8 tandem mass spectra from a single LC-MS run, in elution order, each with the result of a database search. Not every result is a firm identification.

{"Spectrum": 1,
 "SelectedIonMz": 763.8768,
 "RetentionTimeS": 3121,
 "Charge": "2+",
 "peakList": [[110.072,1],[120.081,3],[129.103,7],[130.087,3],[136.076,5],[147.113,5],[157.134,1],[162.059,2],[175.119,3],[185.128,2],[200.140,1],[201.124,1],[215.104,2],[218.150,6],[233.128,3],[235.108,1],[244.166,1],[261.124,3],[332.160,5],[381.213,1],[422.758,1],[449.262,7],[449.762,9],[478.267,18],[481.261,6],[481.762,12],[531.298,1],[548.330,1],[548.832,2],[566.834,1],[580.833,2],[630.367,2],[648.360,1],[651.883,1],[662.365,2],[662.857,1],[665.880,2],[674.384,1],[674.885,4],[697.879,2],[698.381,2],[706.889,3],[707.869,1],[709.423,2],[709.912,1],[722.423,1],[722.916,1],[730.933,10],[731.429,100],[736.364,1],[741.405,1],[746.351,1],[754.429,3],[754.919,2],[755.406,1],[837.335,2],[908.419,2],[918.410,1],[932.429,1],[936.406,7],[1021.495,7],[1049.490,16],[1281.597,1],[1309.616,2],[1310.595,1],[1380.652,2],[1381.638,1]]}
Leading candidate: [Formyl]-SERYESGVIPYAK
Estimated probability: 0.70
Lower-ranked matches: another sequence or form (confidence 0.30)
Measured neutral mass: 1525.739 Da
Peak labels:
y1	147.113
y2	218.150
y3	381.213
y4	478.267
b7	837.335
b8	936.406
b9	1049.490
b11	1309.616
b12	1380.652
y1-H2O	129.103
y1-NH3	130.087
y2-H2O	200.140
y2-NH3	201.124
a9	1021.495
int PYA	332.160
Imm-Y	136.076

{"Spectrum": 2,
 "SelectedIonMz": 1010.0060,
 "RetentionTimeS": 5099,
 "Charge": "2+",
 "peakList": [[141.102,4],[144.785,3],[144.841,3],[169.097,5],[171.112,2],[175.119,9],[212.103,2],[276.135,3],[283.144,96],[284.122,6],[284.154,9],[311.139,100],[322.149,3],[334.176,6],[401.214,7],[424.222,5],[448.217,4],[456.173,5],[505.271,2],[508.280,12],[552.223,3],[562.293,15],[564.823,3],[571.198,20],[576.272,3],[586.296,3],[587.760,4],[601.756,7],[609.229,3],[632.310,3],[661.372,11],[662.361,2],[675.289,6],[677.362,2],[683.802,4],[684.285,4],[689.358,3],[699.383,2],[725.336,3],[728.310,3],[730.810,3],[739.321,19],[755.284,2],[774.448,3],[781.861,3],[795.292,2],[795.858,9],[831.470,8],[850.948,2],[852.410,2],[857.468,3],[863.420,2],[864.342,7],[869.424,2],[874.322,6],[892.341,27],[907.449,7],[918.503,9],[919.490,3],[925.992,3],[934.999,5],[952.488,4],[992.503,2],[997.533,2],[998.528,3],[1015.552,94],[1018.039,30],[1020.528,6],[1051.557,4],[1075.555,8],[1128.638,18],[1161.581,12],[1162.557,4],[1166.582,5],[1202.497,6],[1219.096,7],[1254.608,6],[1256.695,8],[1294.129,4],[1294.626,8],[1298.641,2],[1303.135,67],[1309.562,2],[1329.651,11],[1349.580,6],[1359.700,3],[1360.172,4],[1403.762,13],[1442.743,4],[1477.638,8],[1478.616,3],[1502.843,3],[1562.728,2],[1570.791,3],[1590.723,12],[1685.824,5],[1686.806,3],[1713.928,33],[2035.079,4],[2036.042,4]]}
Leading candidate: GFKDQIYDVFQYLPER with an M+1 precursor
Estimated probability: 0.90
Lower-ranked matches: -
PTMs: none
Measured neutral mass: 2017.997 Da (M+1 peak)
Peak labels:
y1	175.119
y3	401.214
y5	677.362
y7	952.488
y8	1051.557
y9	1166.582
y10	1329.651
y11	1442.743
y12	1570.791
y13	1685.824
y14++	907.449
b4	448.217
b5	576.272
b6	689.358
b7	852.410

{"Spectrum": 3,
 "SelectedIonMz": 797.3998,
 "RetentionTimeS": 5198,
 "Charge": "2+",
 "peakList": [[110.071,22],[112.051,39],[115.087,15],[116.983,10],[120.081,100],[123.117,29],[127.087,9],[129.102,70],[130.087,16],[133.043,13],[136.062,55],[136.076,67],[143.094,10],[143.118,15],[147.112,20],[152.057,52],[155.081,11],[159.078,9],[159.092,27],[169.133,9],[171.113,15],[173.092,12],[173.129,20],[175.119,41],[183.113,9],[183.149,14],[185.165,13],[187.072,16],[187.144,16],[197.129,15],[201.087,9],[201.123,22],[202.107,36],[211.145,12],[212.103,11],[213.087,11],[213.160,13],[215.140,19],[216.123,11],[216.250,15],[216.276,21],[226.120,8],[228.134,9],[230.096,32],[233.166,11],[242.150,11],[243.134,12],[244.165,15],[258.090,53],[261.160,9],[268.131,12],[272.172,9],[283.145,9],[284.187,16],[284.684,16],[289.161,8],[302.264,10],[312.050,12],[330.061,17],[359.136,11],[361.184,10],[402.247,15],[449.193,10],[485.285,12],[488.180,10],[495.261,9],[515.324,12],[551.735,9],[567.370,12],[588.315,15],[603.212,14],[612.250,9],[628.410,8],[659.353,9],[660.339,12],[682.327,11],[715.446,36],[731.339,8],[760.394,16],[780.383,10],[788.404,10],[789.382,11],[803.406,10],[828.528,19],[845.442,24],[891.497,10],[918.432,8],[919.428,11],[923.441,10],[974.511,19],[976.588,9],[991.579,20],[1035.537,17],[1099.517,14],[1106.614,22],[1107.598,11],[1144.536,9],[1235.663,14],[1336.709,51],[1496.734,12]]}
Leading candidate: PC[Carbamidomethyl]TEDYLSLILNR
Estimated probability: 0.99
Lower-ranked matches: -
PTMs: carbamidomethylation on C2
Measured neutral mass: 1592.785 Da
Peak labels:
y1	175.119
y2	289.161
y3	402.247
y4	515.324
y5	628.410
y6	715.446
y7	828.528
y8	991.579
y9	1106.614
y10	1235.663
y11	1336.709
y12	1496.734
b2	258.090
b3	359.136
b4	488.180
b5	603.212
y11-NH3++	660.339
a2	230.096
prec-H2O++	788.404
Imm-C(cam)	133.043
Imm-Y	136.076

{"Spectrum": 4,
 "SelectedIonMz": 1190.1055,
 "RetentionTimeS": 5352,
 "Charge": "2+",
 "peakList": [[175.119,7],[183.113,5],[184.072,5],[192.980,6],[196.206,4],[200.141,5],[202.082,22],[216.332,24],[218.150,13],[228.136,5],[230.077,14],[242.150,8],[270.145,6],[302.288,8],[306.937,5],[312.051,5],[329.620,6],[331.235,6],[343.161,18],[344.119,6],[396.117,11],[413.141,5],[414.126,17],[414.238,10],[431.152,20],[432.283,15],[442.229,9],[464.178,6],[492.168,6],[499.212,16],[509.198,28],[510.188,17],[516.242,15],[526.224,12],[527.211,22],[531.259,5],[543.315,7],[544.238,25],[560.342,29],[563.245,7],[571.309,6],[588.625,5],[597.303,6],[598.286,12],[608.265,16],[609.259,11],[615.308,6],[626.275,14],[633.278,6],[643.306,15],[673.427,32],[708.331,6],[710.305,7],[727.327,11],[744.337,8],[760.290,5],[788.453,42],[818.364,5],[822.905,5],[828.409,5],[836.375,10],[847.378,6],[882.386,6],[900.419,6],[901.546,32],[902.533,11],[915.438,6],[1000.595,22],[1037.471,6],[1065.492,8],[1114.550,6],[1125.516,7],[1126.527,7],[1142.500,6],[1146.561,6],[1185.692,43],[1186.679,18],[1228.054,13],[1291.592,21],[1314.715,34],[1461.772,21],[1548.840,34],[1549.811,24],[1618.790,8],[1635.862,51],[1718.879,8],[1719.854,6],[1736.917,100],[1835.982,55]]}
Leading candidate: SNN[Deamidated]NIVTSSFEGQVIDIQTLAK
Estimated probability: 0.80
Lower-ranked matches: SNNN[Deamidated]IVTSSFEGQVIDIQTLAK (confidence 0.15)
The doubt is over which residue is modified.
Measured neutral mass: 2378.196 Da
Peak labels (first sequence):
y2	218.150
y3	331.235
y4	432.283
y5	560.342
y6	673.427
y7	788.453
y8	901.546
y9	1000.595
y11	1185.692
y12	1314.715
y13	1461.772
y14	1548.840
y15	1635.862
y16	1736.917
y17	1835.982
b2	202.082
b4	431.152
b5	544.238
b6	643.306
b7	744.337
b10	1065.492
y2-H2O	200.141
y5-NH3	543.315
y16-H2O	1718.879
y16-NH3	1719.854
b2-H2O	184.072
b4-H2O	413.141
b4-NH3	414.126
b5-H2O	526.224
b5-NH3	527.211
b6-NH3	626.275
b7-NH3	727.327
b9-H2O	900.419
a5	516.242
a6	615.308
int NI	228.136
int NN[Deamidated]	230.077
int IQ	242.150
int N[Deamidated]NI	343.161
int NN[Deamidated]N	344.119
int QTLA	414.238
int N[Deamidated]NIV	442.229

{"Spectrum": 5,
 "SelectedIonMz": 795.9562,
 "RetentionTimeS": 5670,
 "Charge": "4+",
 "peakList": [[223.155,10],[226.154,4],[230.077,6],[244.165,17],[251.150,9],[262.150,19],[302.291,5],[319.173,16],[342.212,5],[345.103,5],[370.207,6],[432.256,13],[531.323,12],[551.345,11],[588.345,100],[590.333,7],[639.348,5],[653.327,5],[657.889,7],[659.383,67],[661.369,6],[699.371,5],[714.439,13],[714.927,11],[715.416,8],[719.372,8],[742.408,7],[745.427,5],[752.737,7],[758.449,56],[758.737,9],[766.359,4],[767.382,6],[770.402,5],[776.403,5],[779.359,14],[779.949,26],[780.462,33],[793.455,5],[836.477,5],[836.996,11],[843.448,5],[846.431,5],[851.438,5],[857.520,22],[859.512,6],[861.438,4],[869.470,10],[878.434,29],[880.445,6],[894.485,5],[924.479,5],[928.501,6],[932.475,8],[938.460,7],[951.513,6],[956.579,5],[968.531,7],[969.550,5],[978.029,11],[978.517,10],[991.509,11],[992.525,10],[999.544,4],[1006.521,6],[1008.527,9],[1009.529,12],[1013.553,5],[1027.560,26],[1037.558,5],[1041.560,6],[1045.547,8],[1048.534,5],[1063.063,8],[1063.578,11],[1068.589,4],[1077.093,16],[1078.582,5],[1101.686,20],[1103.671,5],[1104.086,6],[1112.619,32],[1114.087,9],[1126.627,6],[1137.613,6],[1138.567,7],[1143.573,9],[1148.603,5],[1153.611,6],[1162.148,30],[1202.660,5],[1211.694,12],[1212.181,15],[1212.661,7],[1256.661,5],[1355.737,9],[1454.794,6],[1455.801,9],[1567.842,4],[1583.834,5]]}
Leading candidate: AAGGLSTVGSVKDLVVENKEVVAVVVAGVIGSR with an M+1 precursor
Estimated probability: 0.99
Lower-ranked matches: -
PTMs: none
Measured neutral mass: 3179.796 Da (M+1 peak)
Peak labels:
y2	262.150
y3	319.173
y4	432.256
y5	531.323
y6	588.345
y7	659.383
y8	758.449
y9	857.520
y10	956.579
b5	370.207
b15	1355.737
b20++	978.029
b21++	1027.560
b22++	1077.093
b23++	1112.619
b24++	1162.148
b25++	1211.694
b8-H2O	639.348
b22-NH3++	1068.589
b23-NH3++	1104.086
b25-H2O++	1202.660
a5	342.212

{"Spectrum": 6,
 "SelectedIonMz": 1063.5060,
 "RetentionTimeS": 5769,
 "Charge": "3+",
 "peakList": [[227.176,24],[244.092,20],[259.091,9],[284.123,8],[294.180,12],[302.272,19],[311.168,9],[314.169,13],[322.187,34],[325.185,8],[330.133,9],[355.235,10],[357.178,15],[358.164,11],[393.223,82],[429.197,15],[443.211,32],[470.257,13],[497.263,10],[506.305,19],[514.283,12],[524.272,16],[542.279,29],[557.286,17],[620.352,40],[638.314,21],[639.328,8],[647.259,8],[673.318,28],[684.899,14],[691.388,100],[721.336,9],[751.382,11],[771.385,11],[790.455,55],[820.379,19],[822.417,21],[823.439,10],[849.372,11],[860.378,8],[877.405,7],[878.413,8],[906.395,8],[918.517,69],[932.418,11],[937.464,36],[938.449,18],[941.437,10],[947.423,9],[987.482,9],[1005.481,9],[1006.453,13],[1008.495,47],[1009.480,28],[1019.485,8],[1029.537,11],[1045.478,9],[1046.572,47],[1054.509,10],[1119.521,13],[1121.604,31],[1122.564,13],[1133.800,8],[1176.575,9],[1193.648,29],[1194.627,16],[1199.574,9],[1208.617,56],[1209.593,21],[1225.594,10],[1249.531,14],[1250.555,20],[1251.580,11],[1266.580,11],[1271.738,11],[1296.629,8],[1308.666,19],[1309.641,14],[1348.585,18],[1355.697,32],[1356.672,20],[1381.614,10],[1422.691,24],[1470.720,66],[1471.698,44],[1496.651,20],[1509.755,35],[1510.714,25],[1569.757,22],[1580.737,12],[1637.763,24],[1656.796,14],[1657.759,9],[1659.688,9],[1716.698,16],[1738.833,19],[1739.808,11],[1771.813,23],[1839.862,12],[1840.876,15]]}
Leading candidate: LAEEVMFGEDQVTTGASNDFQQVANIAFR with an M+1 precursor
Estimated probability: 0.99
Lower-ranked matches: -
PTMs: none
Measured neutral mass: 3187.496 Da (M+1 peak)
Peak labels:
y2	322.187
y3	393.223
y4	506.305
y5	620.352
y6	691.388
y7	790.455
y8	918.517
y9	1046.572
y10	1193.648
y11	1308.666
y12	1422.691
y13	1509.755
y15	1637.763
y16	1738.833
y17	1839.862
b3	314.169
b4	443.211
b5	542.279
b6	673.318
b7	820.379
b8	877.405
b9	1006.453
b11	1249.531
b12	1348.585
y9-NH3	1029.537
b5-H2O	524.272
a5	514.283
int AEEV	429.197
b8 13C	878.413
y17 13C	1840.876

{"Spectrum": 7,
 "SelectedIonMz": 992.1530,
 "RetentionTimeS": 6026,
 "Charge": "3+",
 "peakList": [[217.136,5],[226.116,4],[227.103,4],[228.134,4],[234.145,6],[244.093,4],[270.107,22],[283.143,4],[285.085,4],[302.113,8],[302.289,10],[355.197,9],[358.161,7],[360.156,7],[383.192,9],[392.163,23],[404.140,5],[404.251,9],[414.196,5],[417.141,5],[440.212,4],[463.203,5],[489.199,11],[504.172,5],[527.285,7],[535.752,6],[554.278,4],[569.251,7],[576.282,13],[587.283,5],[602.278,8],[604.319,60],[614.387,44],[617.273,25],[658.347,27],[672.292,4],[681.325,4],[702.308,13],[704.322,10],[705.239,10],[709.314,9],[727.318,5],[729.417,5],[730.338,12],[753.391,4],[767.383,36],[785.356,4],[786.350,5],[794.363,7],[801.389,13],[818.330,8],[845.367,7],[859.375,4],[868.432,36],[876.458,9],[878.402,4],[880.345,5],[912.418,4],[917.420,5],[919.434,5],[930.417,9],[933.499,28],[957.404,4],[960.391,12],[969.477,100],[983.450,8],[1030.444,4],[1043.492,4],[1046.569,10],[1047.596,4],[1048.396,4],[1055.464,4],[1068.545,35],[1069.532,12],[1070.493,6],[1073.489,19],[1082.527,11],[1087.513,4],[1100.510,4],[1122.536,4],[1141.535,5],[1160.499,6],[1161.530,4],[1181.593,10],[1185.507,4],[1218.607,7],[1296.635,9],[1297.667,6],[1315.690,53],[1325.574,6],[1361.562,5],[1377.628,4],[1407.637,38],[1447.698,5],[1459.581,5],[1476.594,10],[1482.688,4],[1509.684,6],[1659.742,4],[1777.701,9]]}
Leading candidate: AIPFM[Oxidation]PQPENLDGTMPGDIGFDPLGLSK with an M+1 precursor
Estimated probability: 0.90
Lower-ranked matches: -
PTMs: oxidation on M5
Measured neutral mass: 2973.437 Da (M+1 peak)
Peak labels:
y2	234.145
y4	404.251
y6	614.387
y7	729.417
y9	933.499
y13	1315.690
y13++	658.347
b5	576.282
b7	801.389
b10	1141.535
y13-H2O	1297.667
b14-H2O	1509.684
int PGD	270.107
int FDP	360.156
int PGDI	383.192
int PFM[Oxidation]	392.163
int PGDIG	440.212
int PGDIGF	587.283
int PFM[Oxidation]PQ	617.273

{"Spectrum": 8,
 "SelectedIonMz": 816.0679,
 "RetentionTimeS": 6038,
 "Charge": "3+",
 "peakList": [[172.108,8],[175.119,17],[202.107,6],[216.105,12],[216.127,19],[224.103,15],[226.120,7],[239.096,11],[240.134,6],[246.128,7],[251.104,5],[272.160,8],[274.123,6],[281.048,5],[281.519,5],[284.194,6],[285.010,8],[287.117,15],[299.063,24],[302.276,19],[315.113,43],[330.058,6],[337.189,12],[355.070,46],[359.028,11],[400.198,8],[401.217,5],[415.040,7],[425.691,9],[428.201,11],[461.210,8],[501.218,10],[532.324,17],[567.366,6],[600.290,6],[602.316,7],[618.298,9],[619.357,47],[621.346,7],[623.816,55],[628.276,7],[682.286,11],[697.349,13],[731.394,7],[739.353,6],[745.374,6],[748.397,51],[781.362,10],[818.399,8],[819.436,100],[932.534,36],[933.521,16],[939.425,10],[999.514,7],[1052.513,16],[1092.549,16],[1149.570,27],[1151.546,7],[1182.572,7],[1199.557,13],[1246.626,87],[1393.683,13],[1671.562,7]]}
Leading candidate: YSSGGMVVSALFPGC[Carbamidomethyl]IAESPLFR with an M+1 precursor
Estimated probability: 0.99
Lower-ranked matches: -
PTMs: carbamidomethylation on C15
Measured neutral mass: 2445.182 Da (M+1 peak)
Peak labels:
y1	175.119
y4	532.324
y5	619.357
y6	748.397
y7	819.436
y9	1092.549
y10	1149.570
y11	1246.626
y11++	623.816
y12	1393.683
y12++	697.349
b2	251.104
b7	682.286
b8	781.362
b10	939.425
b11	1052.513
y7-H2O++	401.217
y13-NH3++	745.374
int C[Carbamidomethyl]I-CO	246.128
int SAL	272.160
int C[Carbamidomethyl]I	274.123
int PGC[Carbamidomethyl]	315.113
int PGC[Carbamidomethyl]IAE	628.276

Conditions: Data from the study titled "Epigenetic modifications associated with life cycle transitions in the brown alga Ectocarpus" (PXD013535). Species: Ectocarpus siliculosus. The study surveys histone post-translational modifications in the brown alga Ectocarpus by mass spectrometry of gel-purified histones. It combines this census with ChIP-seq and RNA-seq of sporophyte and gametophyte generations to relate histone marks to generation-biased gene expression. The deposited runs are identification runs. The sample: strain: Ec32; material: histones from isolated nuclei; extract: acid-extracted histones, SDS-PAGE gel band, protease digest. The proteins had been digested by trypsin. Data were collected with HCD fragmentation on Q Exactive HF-X.